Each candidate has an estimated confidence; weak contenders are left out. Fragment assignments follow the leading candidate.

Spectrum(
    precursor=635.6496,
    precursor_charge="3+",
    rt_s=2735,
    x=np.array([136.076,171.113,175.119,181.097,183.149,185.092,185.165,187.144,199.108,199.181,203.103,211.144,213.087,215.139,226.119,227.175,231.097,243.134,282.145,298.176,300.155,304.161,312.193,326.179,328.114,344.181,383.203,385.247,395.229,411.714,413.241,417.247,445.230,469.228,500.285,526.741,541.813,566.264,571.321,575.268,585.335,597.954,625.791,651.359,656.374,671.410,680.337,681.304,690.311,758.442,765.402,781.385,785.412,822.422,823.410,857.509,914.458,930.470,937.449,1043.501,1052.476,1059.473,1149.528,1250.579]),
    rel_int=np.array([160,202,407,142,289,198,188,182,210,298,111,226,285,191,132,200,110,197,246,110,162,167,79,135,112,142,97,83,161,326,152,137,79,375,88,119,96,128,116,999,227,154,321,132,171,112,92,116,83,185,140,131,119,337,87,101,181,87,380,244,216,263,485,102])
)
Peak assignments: 171.113 int(PT-CO), 175.119 y1, 181.097 int(PT-H2O), 183.149 a2, 185.092 int(PD-CO), 187.144 int(TL-CO), 199.108 int(PT), 203.103 int(TT), 211.144 b2, 213.087 int(PD), 215.139 int(TL), 231.097 int(ET), 243.134 int(LE), 282.145 int(PTT-H2O), 300.155 int(PTT), 304.161 y2, 312.193 b3, 326.179 y5^2, 328.114 int(PDN[Deamidated]), 344.181 int(TLE), 383.203 y7^2, 385.247 a4, 395.229 b4-H2O, 411.714 y8^2, 413.241 b4, 417.247 y3, 445.230 int(TTLE), 469.228 y9^2, 526.741 y10^2, 566.264 y11-H2O^2, 575.268 y11^2, 597.954 y17^3, 625.791 y12^2, 651.359 y5, 681.304 y13-H2O^2, 690.311 y13^2, 765.402 y7, 822.422 y8, 937.449 y9, 1052.476 y10, 1149.528 y11, 1250.579 y12
Suggested sequence: LPTTLETPDN[Deamidated]GGGPHLER
Chance of being right: 99%
Mods: deamidation on N10
Calculated mass: 1903.9276 Da
Error: -0.3 ppm
Share of listed intensity explained: 72%
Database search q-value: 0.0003
Precursor neutral mass: 1903.927 Da

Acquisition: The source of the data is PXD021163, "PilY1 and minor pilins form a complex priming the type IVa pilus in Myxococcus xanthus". Material from Myxococcus xanthus DK 1622 was analysed. Sample details: strain: DK1622 derivative. The enzyme used for digestion was trypsin. Data acquired on Q Exactive.